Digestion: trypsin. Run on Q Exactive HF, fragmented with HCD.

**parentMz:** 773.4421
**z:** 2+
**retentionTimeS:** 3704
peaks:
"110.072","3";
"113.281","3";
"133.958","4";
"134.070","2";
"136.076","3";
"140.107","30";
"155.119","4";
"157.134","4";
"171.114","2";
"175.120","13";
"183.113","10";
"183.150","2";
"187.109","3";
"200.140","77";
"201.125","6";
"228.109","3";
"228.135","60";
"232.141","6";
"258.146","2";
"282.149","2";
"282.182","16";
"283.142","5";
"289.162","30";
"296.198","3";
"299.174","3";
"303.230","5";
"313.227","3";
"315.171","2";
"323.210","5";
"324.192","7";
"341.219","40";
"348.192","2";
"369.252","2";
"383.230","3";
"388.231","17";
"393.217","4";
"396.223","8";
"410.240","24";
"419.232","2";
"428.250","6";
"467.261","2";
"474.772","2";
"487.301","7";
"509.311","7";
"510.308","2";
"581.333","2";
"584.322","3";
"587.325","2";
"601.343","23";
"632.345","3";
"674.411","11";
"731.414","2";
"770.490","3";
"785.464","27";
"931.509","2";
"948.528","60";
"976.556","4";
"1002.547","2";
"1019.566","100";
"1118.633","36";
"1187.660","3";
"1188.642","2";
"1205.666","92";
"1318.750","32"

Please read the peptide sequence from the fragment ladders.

The precursor at m/z 773.4421 with charge 2+ has a neutral mass of 1544.870 Da.

Reading from the C-terminal end, the y series starts at water plus a proton (19.018):
y1 175.120: +156.102 = R
y2 232.141: +57.021 = G
y3 289.162: +57.021 = G
y4 388.231: +99.069 = V
y5 487.301: +99.070 = V
y6 601.343: +114.042 = N
y(n) 785.464: +184.121 = maybe A + L/I; order not shown
y(n) 948.528: +163.064 = Y
y(n) 1019.566: +71.038 = A
y(n) 1118.633: +99.067 = V
y(n) 1205.666: +87.033 = S
y(n) 1318.750: +113.084 = L/I
From the last y ion to the whole peptide (MH+): 227.13 = maybe A + R, or L/I + N, or Q + V; order not shown

The b ions, taken from the N-terminus, build up from a proton (1.007):
b2 228.135: +227.128 = maybe A + R, or L/I + N, or Q + V; order not shown
b3 341.219: +113.084 = L/I
b4 428.250: +87.031 = S

The steps fix {227.128}LSVAY{184.121}NVVGGR, where a mass stands for residues that they leave open. I and L are not distinguished.

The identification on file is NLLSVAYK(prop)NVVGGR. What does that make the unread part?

NL weighs 227.127, for the gap of 227.128.
K(prop) weighs 184.121, for the gap of 184.121.
Peptide mass: 1544.867 Da (calculated).

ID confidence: good
Peak identities: imm. Y 136.076; internal-VA 171.114; y1+ 175.120; internal-LS-H2O 183.113; internal-SV 187.109; a2+ 200.140; internal-LS 201.125; b2+ 228.135; y2+ 232.141; internal-SVA 258.146; y3+ 289.162; internal-K(prop)N 299.174; a3+ 313.227; b3-H2O+ 323.210; b3-NH3+ 324.192; b3+ 341.219; internal-YK(prop) 348.192; y4+ 388.231; b4-H2O+ 410.240; internal-AYK(prop) 419.232; b4+ 428.250; y8++ 474.772; y5+ 487.301; b5-H2O+ 509.311; b6-NH3+ 581.333; y6-NH3+ 584.322; y6+ 601.343; y7+ 785.464; y8-NH3+ 931.509; y8+ 948.528; y9-NH3+ 1002.547; y9+ 1019.566; y10+ 1118.633; y11-H2O+ 1187.660; y11-NH3+ 1188.642; y11+ 1205.666; y12+ 1318.750